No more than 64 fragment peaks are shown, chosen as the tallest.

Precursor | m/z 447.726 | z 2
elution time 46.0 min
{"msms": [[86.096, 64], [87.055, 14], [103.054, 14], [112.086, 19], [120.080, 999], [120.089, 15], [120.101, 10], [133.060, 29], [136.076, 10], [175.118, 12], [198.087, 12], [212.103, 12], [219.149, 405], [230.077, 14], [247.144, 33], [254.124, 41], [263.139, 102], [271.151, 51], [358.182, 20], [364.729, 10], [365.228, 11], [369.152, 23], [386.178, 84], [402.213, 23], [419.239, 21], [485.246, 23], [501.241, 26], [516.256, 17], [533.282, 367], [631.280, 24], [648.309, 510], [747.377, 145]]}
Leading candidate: FVDNRPF
Chance of being right: 99%
Next best: -
Modified residues: none; Calculated mass: 893.4396 Da; Matched intensity: 90%; Cleavages seen: 5 of 6; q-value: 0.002; From protein: Trifunctional UDP-glucose 4,6-dehydratase/UDP-4-keto-6-deoxy-D-glucose 3,5-epimerase/UDP-4-keto-L-rhamnose-reductase RHM1 (RHM1, Q9SYM5); Termini: one end was not made by the enzyme
Identified fragments:
120.080 → F immonium
648.309 → y_5
219.149 → a_2
533.282 → y_4
747.377 → y_6
263.139 → y_2
386.178 → int. DNR
271.151 → int. NR
247.144 → b_2
631.280 → y_5-NH3
402.213 → y_3-NH3
485.246 → int. VDNR
419.239 → y_3
112.086 → R-NH3 immonium
516.256 → y_4-NH3
230.077 → int. DN
87.055 → N immonium

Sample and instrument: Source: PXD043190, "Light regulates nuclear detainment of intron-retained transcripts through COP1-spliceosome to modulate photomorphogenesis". Derived from Arabidopsis thaliana. Sample conditions: genotype: DCS2 overexpression (YFP tag); treatment: immunoprecipitation bait DCS2 (YFP tag). Digestion of the proteins employed trypsin. The instrument in this experiment was Orbitrap Fusion; ions were fragmented by HCD.